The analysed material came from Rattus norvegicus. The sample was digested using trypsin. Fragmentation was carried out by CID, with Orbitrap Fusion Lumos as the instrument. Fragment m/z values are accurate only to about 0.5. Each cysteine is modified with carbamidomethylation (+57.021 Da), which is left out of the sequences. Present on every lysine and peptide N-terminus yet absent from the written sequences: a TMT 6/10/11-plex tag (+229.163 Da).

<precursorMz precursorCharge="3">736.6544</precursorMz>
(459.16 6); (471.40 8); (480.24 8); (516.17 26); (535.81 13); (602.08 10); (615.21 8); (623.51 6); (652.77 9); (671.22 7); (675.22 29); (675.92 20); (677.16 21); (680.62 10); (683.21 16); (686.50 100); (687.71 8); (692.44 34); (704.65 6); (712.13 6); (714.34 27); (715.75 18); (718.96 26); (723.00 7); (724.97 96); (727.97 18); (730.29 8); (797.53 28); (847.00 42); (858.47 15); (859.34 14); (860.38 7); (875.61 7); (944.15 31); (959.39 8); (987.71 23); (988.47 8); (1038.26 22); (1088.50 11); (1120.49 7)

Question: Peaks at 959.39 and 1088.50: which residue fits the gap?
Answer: They sit 129.11 apart, and that matches glutamate (E) (residue mass 129.04).

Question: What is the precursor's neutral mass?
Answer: The expression (m/z − 1.00728) × 3 evaluates to 2206.941 Da.

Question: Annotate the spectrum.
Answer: y4 = 459.16, y5 +G = 516.17, y7 +DV = 730.29, y10 +NFE = 1120.49, y12^2 +TE = 675.92, b7 = 858.47, b8 +T = 959.39, b9 +E = 1088.50, b10^2 +N = 602.08, b11^2 +F = 675.22, b14^2 +EDV = 847.00, b15^2 +G = 875.61, b16^2 +H = 944.15, b17^2 +S = 987.71, b18^2 +T = 1038.26, b9-18^2 = 535.81, y6 or b4 = 615.21, y15^2 or b13^2 = 797.53

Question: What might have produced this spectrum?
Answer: EQAGGDATENFEDVGHSTD
Conf.: near certain, 99%

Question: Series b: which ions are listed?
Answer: b7, b8, b9, b10, b11, b14, b15, b16, b17 and b18.